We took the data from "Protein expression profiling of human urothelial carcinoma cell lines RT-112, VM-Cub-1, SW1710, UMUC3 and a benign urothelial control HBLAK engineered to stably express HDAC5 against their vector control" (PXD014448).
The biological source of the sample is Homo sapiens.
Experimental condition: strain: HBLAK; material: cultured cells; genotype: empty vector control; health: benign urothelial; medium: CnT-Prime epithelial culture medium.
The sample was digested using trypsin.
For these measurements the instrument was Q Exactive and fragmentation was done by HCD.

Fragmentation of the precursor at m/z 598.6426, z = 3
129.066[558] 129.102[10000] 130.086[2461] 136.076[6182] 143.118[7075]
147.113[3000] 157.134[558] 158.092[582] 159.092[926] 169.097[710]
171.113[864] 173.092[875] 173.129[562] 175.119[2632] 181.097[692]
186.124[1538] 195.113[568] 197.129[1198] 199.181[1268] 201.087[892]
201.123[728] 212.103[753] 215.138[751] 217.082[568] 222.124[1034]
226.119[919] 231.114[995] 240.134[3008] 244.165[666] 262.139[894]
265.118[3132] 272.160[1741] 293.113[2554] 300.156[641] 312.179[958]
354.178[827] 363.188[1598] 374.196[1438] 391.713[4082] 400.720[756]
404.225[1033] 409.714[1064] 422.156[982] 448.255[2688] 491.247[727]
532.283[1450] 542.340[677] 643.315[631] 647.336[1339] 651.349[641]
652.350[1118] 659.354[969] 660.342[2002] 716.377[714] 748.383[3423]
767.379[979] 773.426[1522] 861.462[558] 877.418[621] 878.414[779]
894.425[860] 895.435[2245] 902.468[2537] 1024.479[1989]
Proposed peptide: EKNPLM(+57.02)YLTGVQTDK
Estimated probability: 40%
Neutral mass: 1792.906 Da
Annotation:
- y1-H2O, 129.102
- imm(Y), 136.076
- y7, 748.383
- b2-H2O, 240.134
- y1, 147.113
- y1-NH3, 130.086
- int(LTG), 272.160
- y3, 363.188
- y6, 647.336
- b4-H2O++, 226.119
- y2, 262.139
- y3-H2O++, 173.092
- b3-H2O, 354.178
- y4, 491.247
- b12++, 716.377
- y8, 861.462